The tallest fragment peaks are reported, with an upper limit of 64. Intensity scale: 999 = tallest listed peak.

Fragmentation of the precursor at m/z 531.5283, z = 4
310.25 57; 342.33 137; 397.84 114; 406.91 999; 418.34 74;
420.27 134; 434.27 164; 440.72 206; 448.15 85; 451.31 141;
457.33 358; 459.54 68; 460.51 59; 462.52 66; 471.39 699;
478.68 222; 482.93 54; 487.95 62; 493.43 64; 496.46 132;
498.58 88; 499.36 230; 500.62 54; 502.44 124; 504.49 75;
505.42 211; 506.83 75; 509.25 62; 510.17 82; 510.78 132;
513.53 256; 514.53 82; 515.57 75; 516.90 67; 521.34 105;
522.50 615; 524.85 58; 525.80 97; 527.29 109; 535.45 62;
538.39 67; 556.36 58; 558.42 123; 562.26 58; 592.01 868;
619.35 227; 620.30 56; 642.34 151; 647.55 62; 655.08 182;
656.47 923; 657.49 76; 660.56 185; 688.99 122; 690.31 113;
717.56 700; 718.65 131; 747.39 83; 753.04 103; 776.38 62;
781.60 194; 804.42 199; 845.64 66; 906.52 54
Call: [+304.2071]-EQGAGGHLGAEERPTGPR, very strong
PTMs: a TMTpro tag on the N-terminus | Theoretical neutral mass: 2122.0840 Da | Bond coverage: 10 of 17 | Source protein: Protein 4.1 (Epb41, A6ISR5) | Taxon: Rattus norvegicus | Order taken from the database: H7-L8, A10-E11, R13-R18
Interpreted peaks:
310.25 57 = n/a; 342.33 137 = y6++; 397.84 114 = n/a; 406.91 999 = y7++; 418.34 74 = n/a;
420.27 134 = n/a; 434.27 164 = b1; 440.72 206 = n/a; 448.15 85 = n/a; 451.31 141 = n/a;
457.33 358 = n/a; 459.54 68 = n/a; 460.51 59 = n/a; 462.52 66 = n/a; 471.39 699 = b7++ or y8++;
478.68 222 = n/a; 482.93 54 = n/a; 487.95 62 = n/a; 493.43 64 = n/a; 496.46 132 = n/a;
498.58 88 = n/a; 499.36 230 = n/a; 500.62 54 = n/a; 502.44 124 = y15+++; 504.49 75 = n/a;
505.42 211 = n/a; 506.83 75 = y9++; 509.25 62 = y5-H2O; 510.17 82 = n/a; 510.78 132 = n/a;
513.53 256 = n/a; 514.53 82 = n/a; 515.57 75 = n/a; 516.90 67 = n/a; 521.34 105 = n/a;
522.50 615 = n/a; 524.85 58 = n/a; 525.80 97 = n/a; 527.29 109 = n/a; 535.45 62 = y10++;
538.39 67 = n/a; 556.36 58 = b9++; 558.42 123 = n/a; 562.26 58 = b2; 592.01 868 = y11++ or b10++;
619.35 227 = b3; 620.30 56 = b3 iso1; 642.34 151 = n/a; 647.55 62 = n/a; 655.08 182 = n/a;
656.47 923 = b11++; 657.49 76 = n/a; 660.56 185 = y12++; 688.99 122 = y13++; 690.31 113 = b4;
717.56 700 = y14++; 718.65 131 = n/a; 747.39 83 = b5; 753.04 103 = y15++; 776.38 62 = n/a;
781.60 194 = y16++; 804.42 199 = b6; 845.64 66 = y17++; 906.52 54 = n/a

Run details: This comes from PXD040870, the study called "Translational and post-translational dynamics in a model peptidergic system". Organism of origin: Rattus norvegicus. Sample conditions: strain: Sprague Dawley; material: supraoptic nucleus (neuronal cell bodies); group: treatments mixed within TMT plex: control and 48 h water deprivation; fraction: 13. The protein sample was treated with trypsin for digestion. Acquisition: CID on Orbitrap Fusion Lumos. Expect fragment mass errors of up to 0.5 m/z.